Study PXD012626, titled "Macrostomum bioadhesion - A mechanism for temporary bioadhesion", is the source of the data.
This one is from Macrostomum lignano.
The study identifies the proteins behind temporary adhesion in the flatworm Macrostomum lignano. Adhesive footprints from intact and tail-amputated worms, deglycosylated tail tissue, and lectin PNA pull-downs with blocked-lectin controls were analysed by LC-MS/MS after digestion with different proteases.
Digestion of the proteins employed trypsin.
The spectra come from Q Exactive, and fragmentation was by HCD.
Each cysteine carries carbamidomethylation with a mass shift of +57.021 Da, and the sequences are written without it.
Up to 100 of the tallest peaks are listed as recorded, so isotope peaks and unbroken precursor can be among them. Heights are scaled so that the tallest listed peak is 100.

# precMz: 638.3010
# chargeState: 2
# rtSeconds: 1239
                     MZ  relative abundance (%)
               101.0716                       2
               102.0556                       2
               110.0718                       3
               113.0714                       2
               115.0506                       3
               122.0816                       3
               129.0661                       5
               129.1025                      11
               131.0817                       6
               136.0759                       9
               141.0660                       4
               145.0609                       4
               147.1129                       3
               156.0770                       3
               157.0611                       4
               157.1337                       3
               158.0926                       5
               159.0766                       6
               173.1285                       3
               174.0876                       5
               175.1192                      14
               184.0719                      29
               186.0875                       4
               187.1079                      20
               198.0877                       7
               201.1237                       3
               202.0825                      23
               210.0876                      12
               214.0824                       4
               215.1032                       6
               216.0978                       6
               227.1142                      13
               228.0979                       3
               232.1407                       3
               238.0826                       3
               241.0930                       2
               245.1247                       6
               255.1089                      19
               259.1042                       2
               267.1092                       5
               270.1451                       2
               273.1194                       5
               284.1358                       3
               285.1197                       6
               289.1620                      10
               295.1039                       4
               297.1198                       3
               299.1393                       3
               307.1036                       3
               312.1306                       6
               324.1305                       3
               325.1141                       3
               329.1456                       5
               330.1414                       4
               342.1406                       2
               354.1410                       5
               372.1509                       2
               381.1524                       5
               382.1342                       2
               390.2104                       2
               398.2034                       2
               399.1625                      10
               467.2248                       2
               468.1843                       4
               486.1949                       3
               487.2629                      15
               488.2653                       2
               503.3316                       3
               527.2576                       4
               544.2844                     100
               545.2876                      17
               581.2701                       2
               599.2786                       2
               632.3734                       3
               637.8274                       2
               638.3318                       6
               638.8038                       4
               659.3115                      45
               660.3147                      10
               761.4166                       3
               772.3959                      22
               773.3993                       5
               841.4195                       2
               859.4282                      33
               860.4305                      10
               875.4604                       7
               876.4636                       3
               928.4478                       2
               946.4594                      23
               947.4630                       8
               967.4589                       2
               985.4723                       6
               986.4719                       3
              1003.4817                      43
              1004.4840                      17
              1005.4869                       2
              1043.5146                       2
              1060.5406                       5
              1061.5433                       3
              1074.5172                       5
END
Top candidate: GGSAGSSLDGPTGGR
ID confidence: 0.99
Modified residues: none; Elemental formula: C49H82N18O22; Calculated monoisotopic mass: 1274.5851 Da; Matched intensity: 72%; Precursor neutral mass: 1274.587 Da; Residues the ladder does not order: none
Matched peaks: 101.0716 int. AG-CO, 115.0506 b2, 129.0661 int. AG, 131.0817 int. SA-CO, 141.0660 int. SA-H2O, 145.0609 int. GS, 158.0926 y1-NH3, 159.0766 int. SA, 173.1285 int. SL-CO, 174.0876 a3, 175.1192 y1, 184.0719 b3-H2O, 198.0877 int. GSA-H2O, 201.1237 int. SL, 202.0825 b3, 216.0978 int. GSA, 232.1407 y2, 245.1247 a4, 255.1089 b4-H2O, 273.1194 b4, 289.1620 y3, 312.1306 b5-H2O, 330.1414 b5, 390.2104 y4, 399.1625 b6-H2O, 486.1949 b7-H2O, 487.2629 y5, 488.2653 y5 iso1, 527.2576 y6-NH3, 544.2844 y6, 545.2876 y6 iso1, 599.2786 b8-H2O, 659.3115 y7, 660.3147 y7 iso1, 772.3959 y8, 773.3993 y8 iso1, 841.4195 y9-H2O, 859.4282 y9, 860.4305 y9 iso1, 928.4478 y10-H2O, 946.4594 y10, 947.4630 y10 iso1, 985.4723 y11-H2O, 986.4719 y11-H2O iso1, 1003.4817 y11, 1004.4840 y11 iso1, 1005.4869 y11 iso2, 1074.5172 y12